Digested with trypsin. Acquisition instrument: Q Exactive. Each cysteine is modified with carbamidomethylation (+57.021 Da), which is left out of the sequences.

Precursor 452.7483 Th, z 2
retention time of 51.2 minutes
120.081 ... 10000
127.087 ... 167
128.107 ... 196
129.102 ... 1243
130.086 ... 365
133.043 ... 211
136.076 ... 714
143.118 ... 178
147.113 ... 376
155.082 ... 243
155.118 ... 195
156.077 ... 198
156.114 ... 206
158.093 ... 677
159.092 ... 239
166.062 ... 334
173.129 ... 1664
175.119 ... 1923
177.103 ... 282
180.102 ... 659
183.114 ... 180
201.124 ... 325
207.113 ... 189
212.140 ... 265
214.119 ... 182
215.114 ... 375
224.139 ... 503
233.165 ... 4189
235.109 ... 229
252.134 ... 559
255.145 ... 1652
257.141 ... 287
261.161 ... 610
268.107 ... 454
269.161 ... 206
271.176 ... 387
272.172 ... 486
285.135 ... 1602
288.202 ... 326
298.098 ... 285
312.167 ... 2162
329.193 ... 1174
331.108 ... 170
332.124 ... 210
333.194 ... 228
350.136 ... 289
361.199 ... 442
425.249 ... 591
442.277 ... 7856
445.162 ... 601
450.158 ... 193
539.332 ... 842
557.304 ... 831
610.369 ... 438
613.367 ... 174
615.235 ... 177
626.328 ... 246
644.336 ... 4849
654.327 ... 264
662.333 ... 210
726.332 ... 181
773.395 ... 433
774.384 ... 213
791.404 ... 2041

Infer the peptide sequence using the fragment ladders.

For the precursor at m/z 452.7483 in charge state 2+, the neutral mass is 903.482 Da.

y fragments, read from the C-terminus, starting with one water and one proton (19.018):
y1 175.119: +156.101 = R
y2 272.172: +97.053 = P
y3 329.193: +57.021 = G
y4 442.277: +113.084 = L/I
y5 557.304: +115.027 = D
y6 644.336: +87.032 = S
y7 791.404: +147.068 = F
From the last y ion to the whole peptide (MH+): 113.09 = L/I

The matched sequence, LFSDIGPR, has a theoretical mass of 903.481 Da. The masses do not tell L from I, so that choice is not read from the ladders.

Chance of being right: 99%
Annotated peaks: imm. F 120.081; int(GP-CO) 127.087; int(GP) 155.082; y1-NH3 158.093; y1 175.119; int(FS-CO) 207.113; a2 233.165; int(FS) 235.109; y2-NH3 255.145; b2 261.161; y2 272.172; y3-NH3 312.167; y3 329.193; int(FSD-H2O) 332.124; int(FSD) 350.136; y4-NH3 425.249; y4 442.277; y5 557.304; y6-H2O 626.328; y6 644.336; y7-H2O 773.395; y7-NH3 774.384; y7 791.404